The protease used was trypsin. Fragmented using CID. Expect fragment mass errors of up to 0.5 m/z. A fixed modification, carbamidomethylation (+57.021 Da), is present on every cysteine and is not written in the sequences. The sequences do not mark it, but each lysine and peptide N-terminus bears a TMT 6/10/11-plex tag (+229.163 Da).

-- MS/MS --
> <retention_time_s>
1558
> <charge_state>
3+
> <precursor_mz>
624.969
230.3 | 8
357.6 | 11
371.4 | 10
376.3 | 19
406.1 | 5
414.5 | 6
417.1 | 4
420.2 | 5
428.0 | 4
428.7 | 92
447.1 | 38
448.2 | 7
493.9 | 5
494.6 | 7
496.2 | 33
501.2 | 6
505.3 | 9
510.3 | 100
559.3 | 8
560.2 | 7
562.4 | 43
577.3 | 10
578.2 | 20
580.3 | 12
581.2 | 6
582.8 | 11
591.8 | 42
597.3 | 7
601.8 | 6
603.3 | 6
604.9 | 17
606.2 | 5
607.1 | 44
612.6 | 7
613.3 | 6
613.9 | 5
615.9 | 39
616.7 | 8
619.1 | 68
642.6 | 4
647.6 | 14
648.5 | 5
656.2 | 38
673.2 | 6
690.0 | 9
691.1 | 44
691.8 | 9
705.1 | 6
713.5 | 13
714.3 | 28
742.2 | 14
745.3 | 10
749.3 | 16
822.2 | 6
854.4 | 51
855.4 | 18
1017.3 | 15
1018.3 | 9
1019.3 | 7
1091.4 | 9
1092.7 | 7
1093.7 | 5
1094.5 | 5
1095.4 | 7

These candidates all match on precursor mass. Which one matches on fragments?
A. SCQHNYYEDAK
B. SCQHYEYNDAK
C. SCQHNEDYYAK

Best fit: A
A count of matched b and y ions gives 17 for A, 10 for B and 9 for C.

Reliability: firm
Fragment assignments: b_4^2+ 371.4, y_1 376.3, b_5^2+ 428.7, y_2 447.1, y_2 iso1 448.2, b_6^2+ 510.3, y_3 562.4, b_7-18^2+ 582.8, b_7^2+ 591.8, b_3 604.9, precursor-18^3+ 619.1, b_8-17^2+ or b_8-18^2+ 647.6, b_8^2+ 656.2, y_4-18 673.2, y_9-18^2+ 690.0, y_4 691.1, b_9^2+ 713.5, b_4 742.2, b_10^2+ 749.3, y_5 854.4, y_5 iso1 855.4, y_6 1017.3, y_6 iso1 1018.3